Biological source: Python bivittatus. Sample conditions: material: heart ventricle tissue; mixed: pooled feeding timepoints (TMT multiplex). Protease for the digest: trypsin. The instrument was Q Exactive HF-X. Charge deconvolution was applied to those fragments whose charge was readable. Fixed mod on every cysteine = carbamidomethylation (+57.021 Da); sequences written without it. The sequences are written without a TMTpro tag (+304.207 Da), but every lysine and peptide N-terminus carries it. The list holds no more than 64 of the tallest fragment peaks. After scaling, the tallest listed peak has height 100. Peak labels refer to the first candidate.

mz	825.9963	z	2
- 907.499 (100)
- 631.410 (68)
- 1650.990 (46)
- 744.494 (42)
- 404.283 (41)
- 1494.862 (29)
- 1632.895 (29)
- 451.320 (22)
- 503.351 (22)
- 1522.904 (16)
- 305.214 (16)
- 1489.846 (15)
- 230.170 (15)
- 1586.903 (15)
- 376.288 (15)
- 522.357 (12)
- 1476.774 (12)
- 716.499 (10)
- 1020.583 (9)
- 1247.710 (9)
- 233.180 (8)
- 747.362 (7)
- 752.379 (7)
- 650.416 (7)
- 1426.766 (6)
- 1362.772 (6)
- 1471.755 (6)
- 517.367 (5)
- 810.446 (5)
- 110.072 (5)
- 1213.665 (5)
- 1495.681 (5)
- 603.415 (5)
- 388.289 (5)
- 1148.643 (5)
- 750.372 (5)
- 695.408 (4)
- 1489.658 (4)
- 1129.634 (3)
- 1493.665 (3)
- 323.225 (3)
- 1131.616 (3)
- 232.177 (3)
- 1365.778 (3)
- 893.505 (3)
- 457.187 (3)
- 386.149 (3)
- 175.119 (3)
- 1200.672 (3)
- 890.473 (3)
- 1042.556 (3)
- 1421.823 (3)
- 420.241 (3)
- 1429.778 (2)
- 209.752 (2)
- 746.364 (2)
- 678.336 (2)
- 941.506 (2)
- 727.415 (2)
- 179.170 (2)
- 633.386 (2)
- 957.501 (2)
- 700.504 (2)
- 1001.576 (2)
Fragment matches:
451.320,y1 +K
522.357,y2 +A
650.416,y3 +Q
810.446,y4 +C
907.499,y5 +P
1020.583,y6 +I
1148.643,y7 +Q
1247.710,y8 +V
404.283,b1 +V
503.351,b2 +V
631.410,b3 +Q
744.494,b4 +I
1001.576,b6 +PC
1129.634,b7 +Q
1200.672,b8 +A
633.386,y3-NH3
890.473,y5-NH3
1131.616,y7-NH3
376.288,a1
603.415,a3
716.499,a4
1650.990,p
386.149,internal-PCQ
457.187,internal-PCQA
305.214,whole tag
Proposed sequence: VVQIPCQAK
P(correct): 0.99
Next best: none
Modifications: only the fixed ones
Formula: C61[13C]14H129N15[15N]4O19S
Calculated monoisotopic mass: 1649.9784 Da
Source protein: Protein sidekick-2 isoform X1 (SDK2, A0A9F5MUD4)
Protein's organism: Python bivittatus
Neutral mass: 1649.978 Da